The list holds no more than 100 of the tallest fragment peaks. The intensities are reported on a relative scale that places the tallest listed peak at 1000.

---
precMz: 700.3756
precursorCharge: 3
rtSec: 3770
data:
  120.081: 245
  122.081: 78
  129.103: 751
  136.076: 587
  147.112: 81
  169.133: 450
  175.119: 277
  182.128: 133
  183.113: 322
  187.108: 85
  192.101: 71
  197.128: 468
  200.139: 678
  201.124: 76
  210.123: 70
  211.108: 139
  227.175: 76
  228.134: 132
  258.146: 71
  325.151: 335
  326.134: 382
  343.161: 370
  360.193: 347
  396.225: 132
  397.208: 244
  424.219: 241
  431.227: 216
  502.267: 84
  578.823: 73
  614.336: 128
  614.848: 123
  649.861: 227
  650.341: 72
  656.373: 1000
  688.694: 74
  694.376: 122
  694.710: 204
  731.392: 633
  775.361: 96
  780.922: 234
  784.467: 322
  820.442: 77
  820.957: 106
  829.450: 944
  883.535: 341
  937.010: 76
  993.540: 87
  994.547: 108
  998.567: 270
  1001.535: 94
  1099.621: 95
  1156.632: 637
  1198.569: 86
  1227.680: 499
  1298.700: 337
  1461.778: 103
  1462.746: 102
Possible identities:
- QVDVPVYAAGTDVKPAEIAR (99%)
Elemental formula: C93H151N25O30; Calculated mass: 2098.1059 Da; Cleavages seen: 14 of 19; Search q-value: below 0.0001; Species: Solanum lycopersicum; Precursor neutral mass: 2098.105 Da; Order taken from the database: Q1-V2, P15-A19
Assignments: {"imm Y": 136.08, "int VP-CO": 169.13, "y1": 175.12, "int VP": 197.13, "a2": 200.14, "b2-H2O": 210.12, "b2-NH3": 211.11, "b2": 228.13, "b3-H2O": 325.15, "b3-NH3": 326.13, "b3": 343.16, "int PVY": 360.19, "b4-H2O": 424.22, "int PVYA": 431.23, "int PVYAA": 502.27, "y11²⁺": 578.82, "y12²⁺": 614.34, "y13²⁺": 649.86, "y6": 656.37, "prec-H2O³⁺": 694.38, "prec-NH3³⁺": 694.71, "y14²⁺": 731.39, "y15²⁺": 780.92, "y7": 784.47, "y16-H2O²⁺": 820.44, "y16²⁺": 829.45, "y8": 883.54, "y9": 998.57, "y10": 1099.62, "y11": 1156.63, "b12-H2O": 1198.57, "y12": 1227.68, "y13": 1298.70, "y14": 1461.78}

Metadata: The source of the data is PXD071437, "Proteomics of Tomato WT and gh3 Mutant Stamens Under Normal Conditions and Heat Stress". The sample derives from Solanum lycopersicum. Sample details: strain: Micro-Tom; material: stamens from 10 mm floral buds. The sample was digested using trypsin. The instrument in this experiment was Q Exactive.